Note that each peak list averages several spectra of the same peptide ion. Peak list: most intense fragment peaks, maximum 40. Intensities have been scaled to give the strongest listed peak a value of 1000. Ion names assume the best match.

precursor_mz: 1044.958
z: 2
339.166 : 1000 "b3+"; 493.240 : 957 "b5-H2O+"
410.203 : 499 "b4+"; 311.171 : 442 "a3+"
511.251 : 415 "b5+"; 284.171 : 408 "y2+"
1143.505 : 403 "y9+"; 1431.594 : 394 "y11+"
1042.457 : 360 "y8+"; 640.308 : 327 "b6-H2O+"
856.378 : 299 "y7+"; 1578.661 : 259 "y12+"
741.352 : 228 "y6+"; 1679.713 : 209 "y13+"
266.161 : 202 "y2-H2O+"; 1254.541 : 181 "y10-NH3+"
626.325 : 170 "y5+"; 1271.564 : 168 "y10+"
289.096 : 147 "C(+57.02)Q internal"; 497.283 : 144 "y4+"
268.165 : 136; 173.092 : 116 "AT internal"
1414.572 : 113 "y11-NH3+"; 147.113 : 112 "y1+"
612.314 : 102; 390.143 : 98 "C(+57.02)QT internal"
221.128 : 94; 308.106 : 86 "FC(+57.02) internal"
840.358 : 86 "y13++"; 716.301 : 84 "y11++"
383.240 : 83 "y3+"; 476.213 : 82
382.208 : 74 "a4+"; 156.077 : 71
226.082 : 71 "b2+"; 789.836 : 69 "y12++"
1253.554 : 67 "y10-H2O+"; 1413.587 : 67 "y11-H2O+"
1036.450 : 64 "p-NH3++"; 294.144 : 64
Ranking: {"Q(-17.03)NLATFC(+57.02)QTWDDENVHK": "99%"}
Intensity explained: 94%
Bond coverage: 15 of 16
Stretches of unproven order: Q1-N2

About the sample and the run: The sample under study is from Escherichia coli. Fragmentation | HCD.